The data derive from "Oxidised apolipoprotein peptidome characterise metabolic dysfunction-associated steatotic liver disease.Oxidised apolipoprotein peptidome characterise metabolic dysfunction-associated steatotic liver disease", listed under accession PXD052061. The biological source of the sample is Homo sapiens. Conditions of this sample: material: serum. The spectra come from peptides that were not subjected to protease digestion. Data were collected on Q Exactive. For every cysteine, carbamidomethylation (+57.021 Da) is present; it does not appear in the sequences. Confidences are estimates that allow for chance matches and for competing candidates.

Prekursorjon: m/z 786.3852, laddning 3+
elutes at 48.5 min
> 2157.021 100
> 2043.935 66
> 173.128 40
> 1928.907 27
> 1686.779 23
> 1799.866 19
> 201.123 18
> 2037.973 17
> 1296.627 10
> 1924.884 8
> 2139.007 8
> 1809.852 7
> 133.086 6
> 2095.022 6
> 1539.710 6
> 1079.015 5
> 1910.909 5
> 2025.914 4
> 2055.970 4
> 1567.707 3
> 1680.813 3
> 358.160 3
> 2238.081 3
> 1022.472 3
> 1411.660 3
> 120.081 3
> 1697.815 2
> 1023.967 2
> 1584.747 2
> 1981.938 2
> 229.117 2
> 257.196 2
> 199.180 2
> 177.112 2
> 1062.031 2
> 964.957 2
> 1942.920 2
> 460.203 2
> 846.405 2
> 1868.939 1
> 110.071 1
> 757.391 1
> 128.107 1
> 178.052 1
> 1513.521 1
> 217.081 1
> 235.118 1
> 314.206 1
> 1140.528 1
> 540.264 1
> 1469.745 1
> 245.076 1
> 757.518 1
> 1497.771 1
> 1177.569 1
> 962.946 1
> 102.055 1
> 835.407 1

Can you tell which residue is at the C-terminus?
Threonine, symbol T.

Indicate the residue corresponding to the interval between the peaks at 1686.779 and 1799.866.
Spacing 113.087 -> leucine or isoleucine (L/I), residue mass 113.084.

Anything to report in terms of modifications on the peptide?
No, none to report.

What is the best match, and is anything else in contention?
SIIDELFQDRFFTREPQDT
Conf.: 99%
Other possibilities: n/a

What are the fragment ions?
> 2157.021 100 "y17+"
> 2043.935 66 "y16+"
> 173.128 40 "a2+"
> 1928.907 27 "y15+"
> 1686.779 23 "y13+"
> 1799.866 19 "y14+"
> 201.123 18 "b2+"
> 2037.973 17 "unknown"
> 1296.627 10 "y10+"
> 1924.884 8 "unknown"
> 2139.007 8 "y17-H2O+"
> 1809.852 7 "unknown"
> 133.086 6 "unknown"
> 2095.022 6 "unknown"
> 1539.710 6 "y12+"
> 1079.015 5 "y17++"
> 1910.909 5 "y15-H2O+"
> 2025.914 4 "y16-H2O+"
> 2055.970 4 "unknown"
> 1567.707 3 "unknown"
> 1680.813 3 "unknown"
> 358.160 3 "internal IDE"
> 2238.081 3 "b18+"
> 1022.472 3 "y16++"
> 1411.660 3 "y11+"
> 120.081 3 "imm. F"
> 1697.815 2 "unknown"
> 1023.967 2 "unknown"
> 1584.747 2 "unknown"
> 1981.938 2 "unknown"
> 229.117 2 "internal ID"
> 257.196 2 "unknown"
> 199.180 2 "unknown"
> 177.112 2 "unknown"
> 1062.031 2 "b17++"
> 964.957 2 "y15++"
> 1942.920 2 "unknown"
> 460.203 2 "y4+"
> 846.405 2 "unknown"
> 1868.939 1 "unknown"
> 110.071 1 "unknown"
> 757.391 1 "unknown"
> 128.107 1 "unknown"
> 178.052 1 "unknown"
> 1513.521 1 "unknown"
> 217.081 1 "y2-H2O+"
> 235.118 1 "unknown"
> 314.206 1 "b3+"
> 1140.528 1 "y9+"
> 540.264 1 "b5-H2O+"
> 1469.745 1 "unknown"
> 245.076 1 "internal DE"
> 757.518 1 "unknown"
> 1497.771 1 "unknown"
> 1177.569 1 "unknown"
> 962.946 1 "unknown"
> 102.055 1 "y1-H2O+"
> 835.407 1 "unknown"